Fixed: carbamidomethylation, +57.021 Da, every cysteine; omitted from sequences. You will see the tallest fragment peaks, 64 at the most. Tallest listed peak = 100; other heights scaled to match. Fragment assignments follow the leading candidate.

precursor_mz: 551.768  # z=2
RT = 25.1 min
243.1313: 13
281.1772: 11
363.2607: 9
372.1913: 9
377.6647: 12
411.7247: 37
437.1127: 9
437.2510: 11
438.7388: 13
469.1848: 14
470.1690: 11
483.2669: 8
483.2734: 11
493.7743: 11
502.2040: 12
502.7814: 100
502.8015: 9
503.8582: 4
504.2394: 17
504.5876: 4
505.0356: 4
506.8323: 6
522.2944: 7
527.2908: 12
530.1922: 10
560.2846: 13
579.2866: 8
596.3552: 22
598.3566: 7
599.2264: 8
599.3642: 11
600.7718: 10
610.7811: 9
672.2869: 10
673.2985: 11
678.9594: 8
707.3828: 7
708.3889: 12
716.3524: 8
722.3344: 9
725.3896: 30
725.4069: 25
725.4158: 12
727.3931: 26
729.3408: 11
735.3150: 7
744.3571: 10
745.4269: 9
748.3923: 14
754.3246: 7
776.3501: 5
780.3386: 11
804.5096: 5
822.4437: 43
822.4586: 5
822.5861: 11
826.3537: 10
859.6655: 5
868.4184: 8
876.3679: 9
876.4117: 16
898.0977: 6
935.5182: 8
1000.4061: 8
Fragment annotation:
m/z 483.27: y4
m/z 596.36: y5
m/z 725.39: y6
m/z 822.44: y7
m/z 411.72: y7²⁺
m/z 935.52: y8
m/z 707.38: y6-H2O
m/z 522.29: b5-H3PO4
m/z 673.30: b6-H2O
m/z 502.78: precursor-H3PO4²⁺
Putative peptide: S[Phospho]LPELAQHK [99%]
Calculated monoisotopic mass: 1101.5220 Da
Intensity explained: 33%
Cleavages seen: 5 of 8
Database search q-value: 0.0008
From protein: BLOC-1-related complex subunit 8 (BORCS8, Q96FH0)
Residues: 42-50

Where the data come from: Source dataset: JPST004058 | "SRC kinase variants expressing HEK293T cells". Organism of origin: Homo sapiens. Conditions of this sample: strain: HEK293T; material: cell lysate; extract: TiO2 phosphopeptide enrichment. Proteins were cut into peptides with trypsin.